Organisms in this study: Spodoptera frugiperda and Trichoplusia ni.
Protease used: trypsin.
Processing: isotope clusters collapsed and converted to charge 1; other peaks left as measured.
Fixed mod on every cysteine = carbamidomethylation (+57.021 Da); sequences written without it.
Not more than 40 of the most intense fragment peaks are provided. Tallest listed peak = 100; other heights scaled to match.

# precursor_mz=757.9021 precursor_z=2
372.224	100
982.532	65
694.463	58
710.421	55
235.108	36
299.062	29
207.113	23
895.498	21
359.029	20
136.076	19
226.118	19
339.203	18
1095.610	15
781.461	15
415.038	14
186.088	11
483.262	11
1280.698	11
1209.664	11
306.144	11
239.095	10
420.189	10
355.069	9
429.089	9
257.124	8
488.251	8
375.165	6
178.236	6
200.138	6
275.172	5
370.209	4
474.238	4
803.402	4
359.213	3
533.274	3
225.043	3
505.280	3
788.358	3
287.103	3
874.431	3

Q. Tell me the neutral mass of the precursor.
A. It is 1513.790 Da, since (m/z − 1.00728) × 2 gives that value.

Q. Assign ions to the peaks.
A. 136.076 [Y immonium], 186.088 [int AN], 207.113 [a(2)], 226.118 [int QP], 235.108 [b(2)], 257.124 [int AAN], 275.172 [y(2)], 306.144 [b(3)], 339.203 [int PLQ], 370.209 [int AANL], 372.224 [y(3)], 420.189 [b(4)], 483.262 [y(4)-NH3], 505.280 [a(5)], 533.274 [b(5)], 710.421 [y(6)], 781.461 [y(7)], 788.358 [b(8)-NH3], 895.498 [y(8)], 982.532 [y(9)], 1095.610 [y(10)], 1209.664 [y(11)], 1280.698 [y(12)]

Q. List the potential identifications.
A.
  YAANLSNAPLQPQK [0.99]

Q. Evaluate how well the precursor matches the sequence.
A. The error is +0.5 ppm, given a calculated m/z of 757.9017.